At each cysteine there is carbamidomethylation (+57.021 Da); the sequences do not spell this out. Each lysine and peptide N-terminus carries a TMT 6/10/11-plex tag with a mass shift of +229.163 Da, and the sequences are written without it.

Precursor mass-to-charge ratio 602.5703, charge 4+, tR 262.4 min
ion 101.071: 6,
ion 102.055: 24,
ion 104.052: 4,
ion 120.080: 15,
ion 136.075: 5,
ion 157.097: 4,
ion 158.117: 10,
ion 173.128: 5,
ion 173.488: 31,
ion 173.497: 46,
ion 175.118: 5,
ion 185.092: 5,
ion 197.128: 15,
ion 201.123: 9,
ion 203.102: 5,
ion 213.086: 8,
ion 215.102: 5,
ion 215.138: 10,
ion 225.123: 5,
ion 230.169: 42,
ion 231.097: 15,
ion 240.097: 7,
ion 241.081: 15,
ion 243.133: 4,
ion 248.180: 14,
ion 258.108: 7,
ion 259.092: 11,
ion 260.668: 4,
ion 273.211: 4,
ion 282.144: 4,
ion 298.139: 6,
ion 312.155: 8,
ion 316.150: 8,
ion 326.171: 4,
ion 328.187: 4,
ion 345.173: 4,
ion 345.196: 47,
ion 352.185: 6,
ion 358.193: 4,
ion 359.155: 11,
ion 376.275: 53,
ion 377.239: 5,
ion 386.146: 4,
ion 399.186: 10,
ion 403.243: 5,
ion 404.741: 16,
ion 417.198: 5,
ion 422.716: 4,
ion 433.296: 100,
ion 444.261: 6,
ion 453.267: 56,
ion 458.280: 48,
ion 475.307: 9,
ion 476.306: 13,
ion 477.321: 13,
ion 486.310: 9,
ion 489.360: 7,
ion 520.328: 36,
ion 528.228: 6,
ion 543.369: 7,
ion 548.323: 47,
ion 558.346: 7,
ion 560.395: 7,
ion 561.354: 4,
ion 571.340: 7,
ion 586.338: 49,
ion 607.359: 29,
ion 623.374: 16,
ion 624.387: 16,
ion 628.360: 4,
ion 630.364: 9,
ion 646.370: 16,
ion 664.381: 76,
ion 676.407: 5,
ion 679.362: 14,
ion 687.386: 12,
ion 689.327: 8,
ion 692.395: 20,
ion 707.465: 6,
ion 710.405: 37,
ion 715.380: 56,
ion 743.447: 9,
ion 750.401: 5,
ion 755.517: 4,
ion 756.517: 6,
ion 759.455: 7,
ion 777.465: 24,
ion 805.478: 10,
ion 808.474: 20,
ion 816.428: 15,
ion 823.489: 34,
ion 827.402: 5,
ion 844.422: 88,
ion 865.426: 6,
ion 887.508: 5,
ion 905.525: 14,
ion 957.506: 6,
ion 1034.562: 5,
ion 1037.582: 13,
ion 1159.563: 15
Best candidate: N[+0.9840]LQEEISDLTEQLGSSGK
Estimated probability: 99%
Lower-ranked matches: none found
Modifications: deamidation on N1
Monoisotopic mass: 2406.2532 Da
Intensity explained: 63%
Bond coverage: 15 of 17
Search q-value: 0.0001
Observed mass: 2406.252 Da
Assigned peaks: 101.071 [immonium Q], 102.055 [immonium E], 173.128 [IS-CO internal], 197.128 [LT-H2O internal], 201.123 [IS internal], 203.102 [TE-CO internal], 213.086 [TE-H2O internal], 215.138 [LT internal], 225.123 [EI-H2O internal], 230.169 [cleaved tag], 231.097 [TE internal], 240.097 [QE-H2O internal], 241.081 [EE-H2O internal], 243.133 [EI internal], 258.108 [QE internal], 259.092 [EE internal], 260.668 [y3++], 298.139 [ISD-H2O internal], 316.150 [ISD internal], 345.173 [LGSS internal], 345.196 [b1], 359.155 [TEQ internal], 376.275 [y1], 417.198 [SDLT internal], 433.296 [y2], 444.261 [y7-H2O++], 453.267 [y7++], 458.280 [b2], 520.328 [y3], 558.346 [a3], 586.338 [b3], 607.359 [y4], 646.370 [y5-H2O], 664.381 [y5], 687.386 [a4], 715.380 [b4], 759.455 [y6-H2O], 777.465 [y6], 816.428 [a5], 827.402 [b5-NH3], 844.422 [b5], 887.508 [y7-H2O], 905.525 [y7], 957.506 [b6], 1034.562 [y8], 1159.563 [b8]

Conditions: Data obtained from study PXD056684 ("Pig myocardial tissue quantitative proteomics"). Source species: Sus scrofa domesticus. The sample: strain: Large White; material: myocardial tissue. The protease used was trypsin. Spectra were recorded on Orbitrap Fusion using HCD fragmentation.